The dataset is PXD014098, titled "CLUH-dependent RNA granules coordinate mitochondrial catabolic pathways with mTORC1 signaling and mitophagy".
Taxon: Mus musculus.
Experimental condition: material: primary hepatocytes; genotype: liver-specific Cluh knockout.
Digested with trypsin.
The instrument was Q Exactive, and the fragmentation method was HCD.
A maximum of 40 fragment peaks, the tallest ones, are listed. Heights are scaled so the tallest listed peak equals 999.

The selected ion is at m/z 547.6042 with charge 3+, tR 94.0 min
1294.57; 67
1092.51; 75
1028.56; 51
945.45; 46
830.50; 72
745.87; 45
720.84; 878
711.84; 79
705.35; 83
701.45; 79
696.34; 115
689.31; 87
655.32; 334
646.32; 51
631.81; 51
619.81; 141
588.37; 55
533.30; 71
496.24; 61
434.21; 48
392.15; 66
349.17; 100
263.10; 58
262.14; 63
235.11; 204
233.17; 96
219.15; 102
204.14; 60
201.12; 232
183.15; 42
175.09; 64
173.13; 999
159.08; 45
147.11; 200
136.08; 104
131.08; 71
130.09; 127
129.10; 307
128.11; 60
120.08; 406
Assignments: y1+ +K (147.11), y2+ +D (262.14), y3+ +S (349.17), y3++ (175.09), y4+ +F (496.24), y10++ (619.81), y11++ +A (655.32), y12++ +M (720.84), b2+ +SI (201.12), y1-H2O+ (129.10), y1-NH3+ (130.09), y11-H2O++ (646.32), y12-H2O++ (711.84), a2+ (173.13), internal-FS (235.11), imm F (120.08)
Proposed sequence: SIMATEDRQLFSDK - secure
Modifications: none; Elemental formula: C69H113N19O25S; Bond coverage: 7 of 13; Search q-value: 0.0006; Source protein: Carbamoyl-phosphate synthase [ammonia], mitochondrial (Cps1, Q8C196); Residues: 540-553; Specificity: one end was not made by the enzyme